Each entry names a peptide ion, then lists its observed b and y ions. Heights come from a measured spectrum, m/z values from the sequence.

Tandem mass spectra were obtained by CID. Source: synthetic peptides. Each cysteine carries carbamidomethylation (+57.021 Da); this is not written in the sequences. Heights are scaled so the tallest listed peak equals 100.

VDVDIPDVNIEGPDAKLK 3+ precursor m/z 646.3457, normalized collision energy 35
215.103 5.0 = b2
314.171 3.0 = b3
429.198 5.0 = b4
542.282 13.0 = b5
542.803 4.0 = y10 2+
592.338 2.0 = y11 2+
698.378 100.0 = y13 2+
754.920 19.0 = y14 2+
812.433 58.0 = y15 2+
839.420 2.0 = b16 2+
861.967 73.0 = y16 2+
919.481 16.0 = y17 2+

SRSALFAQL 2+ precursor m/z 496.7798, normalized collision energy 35
244.140 2.0 = b2
260.160 10.0 = y2
331.172 15.0 = b3
367.203 27.0 = b7 2+
402.210 2.0 = b4
431.233 100.0 = b8 2+
478.266 18.0 = y4
515.294 21.0 = b5
591.350 2.0 = y5
662.362 35.0 = b6
733.399 26.0 = b7
749.419 3.0 = y7
861.458 16.0 = b8

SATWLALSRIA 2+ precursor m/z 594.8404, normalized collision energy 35
203.139 5.0 = y2
359.240 6.0 = y3
446.272 5.0 = y4
493.775 93.0 = b9 2+
515.806 1.0 = y9 2+
550.317 100.0 = b10 2+
551.324 3.0 = y10 2+
559.356 7.0 = y5
630.393 6.0 = y6
743.409 6.0 = b7
830.441 5.0 = b8
986.542 40.0 = b9

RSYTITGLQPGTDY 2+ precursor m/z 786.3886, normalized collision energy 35
552.230 68.0 = y5
621.336 8.0 = b5
638.338 2.0 = b12 2+
680.289 11.0 = y6
695.852 6.0 = b13 2+
722.383 5.0 = b6
850.394 3.0 = y8
892.489 19.0 = b8
951.442 7.0 = y9
1020.547 100.0 = b9
1275.669 2.0 = b12

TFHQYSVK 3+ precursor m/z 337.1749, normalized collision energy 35
147.113 4.0 = y1
246.181 2.0 = y2
249.123 2.0 = b2
257.624 2.0 = b4 2+
312.671 6.0 = y5 2+
381.201 25.0 = y6 2+
386.182 5.0 = b3
432.206 1.0 = b7 2+
454.735 100.0 = y7 2+
496.277 3.0 = y4
624.335 3.0 = y5

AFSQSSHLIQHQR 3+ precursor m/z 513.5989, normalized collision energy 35
219.113 6.0 = b2
303.178 1.0 = y2
306.145 1.0 = b3
397.735 1.0 = y6 2+
429.709 3.0 = b8 2+
440.236 8.0 = y3
466.265 1.0 = y7 2+
553.297 11.0 = y9 2+
568.295 4.0 = y4
608.267 4.0 = b6
617.326 10.0 = y10 2+
618.810 2.0 = b11 2+
660.842 100.0 = y11 2+
681.379 1.0 = y5
734.376 2.0 = y12 2+

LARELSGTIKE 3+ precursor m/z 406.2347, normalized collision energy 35
148.060 17.3 = y1
185.128 13.5 = b2
195.123 1.9 = y3 2+
235.640 3.8 = b4 2+
245.647 15.4 = y4 2+
274.158 15.4 = y5 2+
276.155 17.3 = y2
292.182 44.2 = b5 2+
317.674 19.2 = y6 2+
335.698 40.4 = b6 2+
341.230 15.4 = b3
364.208 11.5 = b7 2+
374.216 7.7 = y7 2+
389.239 40.4 = y3
414.732 7.7 = b8 2+
470.272 36.5 = b4
471.274 13.5 = b9 2+
490.287 28.9 = y4
516.788 53.9 = y9 2+
535.322 34.6 = b10 2+
547.309 100.0 = y5
552.306 61.5 = y10 2+
583.356 57.7 = b5
634.341 51.9 = y6
670.388 25.0 = b6
727.410 5.8 = b7
828.457 3.8 = b8
941.541 15.4 = b9

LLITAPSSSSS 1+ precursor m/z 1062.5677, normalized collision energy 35
367.146 1.0 = y4
512.344 7.0 = b5
551.231 100.0 = y6
622.268 24.0 = y7
696.429 2.0 = b7
723.316 18.0 = y8
783.461 5.0 = b8
836.400 13.0 = y9
870.493 9.0 = b9
957.525 19.0 = b10

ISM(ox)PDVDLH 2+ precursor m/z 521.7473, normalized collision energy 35
156.077 2.0 = y1
201.123 4.0 = b2
269.161 11.0 = y2
348.159 8.0 = b3
384.188 5.0 = y3
421.689 55.0 = y7 2+
465.205 17.0 = y8 2+
483.256 4.0 = y4
560.238 2.0 = b5
598.283 2.0 = y5
659.307 3.0 = b6
695.336 100.0 = y6
774.334 9.0 = b7
842.371 10.0 = y7
887.418 1.0 = b8
929.403 4.0 = y8